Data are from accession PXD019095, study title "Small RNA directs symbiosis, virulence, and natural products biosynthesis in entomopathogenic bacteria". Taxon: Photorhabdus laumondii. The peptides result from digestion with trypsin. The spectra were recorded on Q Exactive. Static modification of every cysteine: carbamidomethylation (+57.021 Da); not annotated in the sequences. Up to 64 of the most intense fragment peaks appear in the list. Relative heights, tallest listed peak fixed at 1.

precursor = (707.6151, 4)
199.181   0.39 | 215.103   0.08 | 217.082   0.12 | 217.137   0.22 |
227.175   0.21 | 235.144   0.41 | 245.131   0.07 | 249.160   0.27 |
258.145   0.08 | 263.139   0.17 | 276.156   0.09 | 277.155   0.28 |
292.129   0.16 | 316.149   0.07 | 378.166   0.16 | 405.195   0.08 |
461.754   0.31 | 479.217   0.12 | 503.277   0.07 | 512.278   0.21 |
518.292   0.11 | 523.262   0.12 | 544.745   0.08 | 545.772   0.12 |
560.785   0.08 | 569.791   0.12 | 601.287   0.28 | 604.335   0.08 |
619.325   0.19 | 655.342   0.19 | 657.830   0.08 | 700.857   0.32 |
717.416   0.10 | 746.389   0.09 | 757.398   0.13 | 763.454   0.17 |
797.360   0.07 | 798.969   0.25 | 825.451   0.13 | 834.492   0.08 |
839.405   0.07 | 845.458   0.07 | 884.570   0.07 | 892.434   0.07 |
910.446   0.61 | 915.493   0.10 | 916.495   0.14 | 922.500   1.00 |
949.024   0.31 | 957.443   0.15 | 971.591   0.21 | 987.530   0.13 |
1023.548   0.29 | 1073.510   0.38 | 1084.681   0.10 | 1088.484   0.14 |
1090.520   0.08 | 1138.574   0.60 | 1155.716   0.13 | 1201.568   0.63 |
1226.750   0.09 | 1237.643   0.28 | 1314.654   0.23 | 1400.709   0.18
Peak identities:
276.156 → y2 +EK
405.195 → y3 +E
655.342 → y5 +HI
825.451 → y7 +GL
922.500 → y8 +P
461.754 → y8++
1023.548 → y9 +T
512.278 → y9++
1138.574 → y10 +D
569.791 → y10++
1237.643 → y11 +V
619.325 → y11++
1400.709 → y12 +Y
700.857 → y12++
757.398 → y13++ +I
245.131 → b2 +IM
839.405 → b8
910.446 → b9 +A
1073.510 → b10 +Y
1201.568 → b11 +Q
601.287 → b11++
1314.654 → b12 +I
657.830 → b12++
258.145 → y2-H2O
503.277 → y9-H2O++
560.785 → y10-H2O++
892.434 → b9-H2O
217.137 → a2
215.103 → VD internal
217.082 → DT internal
235.144 → YV-CO internal
249.160 → IY-CO internal
263.139 → YV internal
277.155 → IY internal
292.129 → YQ internal
316.149 → VDT internal
378.166 → YVD internal
479.217 → YVDT internal
518.292 → YQII internal
Possible peptides: {"IMGIHTEGAYQIIYVDTPGLHIEEK": "secure"}
PTMs: none
Monoisotopic mass: 2826.4262 Da
Share of listed intensity explained: 72%
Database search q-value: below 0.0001
From protein: GTPase Era (era, A0A6L9JNT1)
Position in protein: 47-71
Protein's organism: Photorhabdus laumondii
Probably co-isolated: LLDNAAADLAAISGQKPLITK (3+), giving b2 227.175, y9 971.591, y10 1084.681, y11 1155.716, y12 1226.750